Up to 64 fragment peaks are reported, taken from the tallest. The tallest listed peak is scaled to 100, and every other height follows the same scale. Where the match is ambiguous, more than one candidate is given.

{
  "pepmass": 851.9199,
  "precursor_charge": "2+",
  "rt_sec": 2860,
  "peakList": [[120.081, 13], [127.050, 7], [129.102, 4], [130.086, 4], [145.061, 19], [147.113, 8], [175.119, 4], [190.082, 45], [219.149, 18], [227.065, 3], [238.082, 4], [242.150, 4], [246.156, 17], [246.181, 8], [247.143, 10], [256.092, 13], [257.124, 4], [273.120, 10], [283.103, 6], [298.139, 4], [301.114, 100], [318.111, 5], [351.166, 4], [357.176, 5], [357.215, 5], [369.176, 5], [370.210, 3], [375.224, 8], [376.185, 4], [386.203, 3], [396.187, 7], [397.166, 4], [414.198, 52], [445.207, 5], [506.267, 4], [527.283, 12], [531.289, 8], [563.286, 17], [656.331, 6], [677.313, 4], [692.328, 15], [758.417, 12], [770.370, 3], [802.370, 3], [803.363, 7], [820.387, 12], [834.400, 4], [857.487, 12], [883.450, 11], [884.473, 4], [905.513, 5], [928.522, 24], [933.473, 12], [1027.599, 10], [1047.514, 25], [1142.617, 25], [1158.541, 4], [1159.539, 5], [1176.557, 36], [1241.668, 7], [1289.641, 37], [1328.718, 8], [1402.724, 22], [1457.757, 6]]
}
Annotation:
129.102	y1-H2O
130.086	y1-NH3
145.061	a1
147.113	y1
242.150	QL internal
246.181	y2
273.120	a2
283.103	b2-H2O
301.114	b2
318.111	EGM internal
357.176	LEN internal
357.215	y3-H2O
375.224	y3
386.203	a3
396.187	b3-H2O
414.198	b3
506.267	y4
527.283	b4
563.286	y5
656.331	b5
692.328	y6
770.370	b6
802.370	y7-H2O
803.363	y7-NH3
820.387	y7
883.450	b7
933.473	y8
1047.514	y9
1158.541	y10-H2O
1159.539	y10-NH3
1176.557	y10
1289.641	y11
1402.724	y12
Possible peptides:
1. [Carbamidomethyl]-DQLLENLQEGMEVK | 45%
2. D[Carbamidomethyl]QLLENLQEGMEVK | 25%
These differ only in where the modification sits.

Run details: The sample: method: data-dependent acquisition. The digestion used trypsin. These are HCD spectra.